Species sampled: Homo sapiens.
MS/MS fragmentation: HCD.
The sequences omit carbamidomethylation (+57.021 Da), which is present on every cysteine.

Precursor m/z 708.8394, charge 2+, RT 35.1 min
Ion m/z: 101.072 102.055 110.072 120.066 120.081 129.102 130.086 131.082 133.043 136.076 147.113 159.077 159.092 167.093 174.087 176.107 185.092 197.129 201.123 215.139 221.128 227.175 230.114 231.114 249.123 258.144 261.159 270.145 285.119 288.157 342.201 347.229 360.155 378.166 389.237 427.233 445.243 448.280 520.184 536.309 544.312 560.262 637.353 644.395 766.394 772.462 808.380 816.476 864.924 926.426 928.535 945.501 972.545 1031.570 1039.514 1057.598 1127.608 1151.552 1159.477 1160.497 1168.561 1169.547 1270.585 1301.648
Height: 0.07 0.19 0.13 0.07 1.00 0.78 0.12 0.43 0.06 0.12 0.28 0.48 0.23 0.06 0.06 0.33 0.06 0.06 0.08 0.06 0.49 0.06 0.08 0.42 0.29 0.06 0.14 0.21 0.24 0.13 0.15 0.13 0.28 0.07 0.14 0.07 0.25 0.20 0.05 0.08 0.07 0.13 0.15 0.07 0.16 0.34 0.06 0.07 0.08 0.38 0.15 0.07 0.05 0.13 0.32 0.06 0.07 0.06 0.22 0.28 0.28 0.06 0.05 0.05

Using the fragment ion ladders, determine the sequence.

Precursor m/z 708.8394, charge 2+, neutral mass 1415.664 Da.

With water plus a proton (19.018) as the starting point, the y ladder from the C-terminus reads:
y1 147.113: +128.095 = K
y3 389.237: +242.124 = possibly E + L/I, or K + N (order not shown)
y4 536.309: +147.072 = F
y5 637.353: +101.044 = T
y6 766.394: +129.041 = E
y7 926.426: +160.032 = C(+57.02)
y8 1039.514: +113.088 = L/I
y9 1168.561: +129.047 = E
From the last y ion to the whole peptide (MH+): 248.11 = possibly F + T (order not shown)

The b series goes from the N-terminus, and its starting value is a proton (1.007):
b2 249.123: +248.116 = possibly F + T (order not shown)
b3 378.166: +129.043 = E
b ion 1270.585: +892.419 = a stretch that the mass alone does not identify
End of the b ladder to MH+ - H2O: 128.08 = K

Partial sequence: (248.116 Da)ELCETF(242.124 Da)K. L stands for leucine or isoleucine, which have the same mass.

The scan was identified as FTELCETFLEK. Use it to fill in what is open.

FT accounts for the 248.116 gap (calc. 248.116).
LE accounts for the 242.124 gap (calc. 242.127).
Its calculated mass is 1415.664 Da, and the precursor gives 1415.664.

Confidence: 0.99
Fragment ions: Imm-E (102.055); Imm-F (120.081); y1-H2O (129.102); y1-NH3 (130.086); Imm-C(cam) (133.043); y1 (147.113); a2 (221.128); b2-H2O (231.114); b2 (249.123); y2-H2O (258.144); b3-H2O (360.155); b3 (378.166); y3 (389.237); y4 (536.309); y5 (637.353); y6 (766.394); y7 (926.426); y8 (1039.514); y9 (1168.561); b10 (1270.585)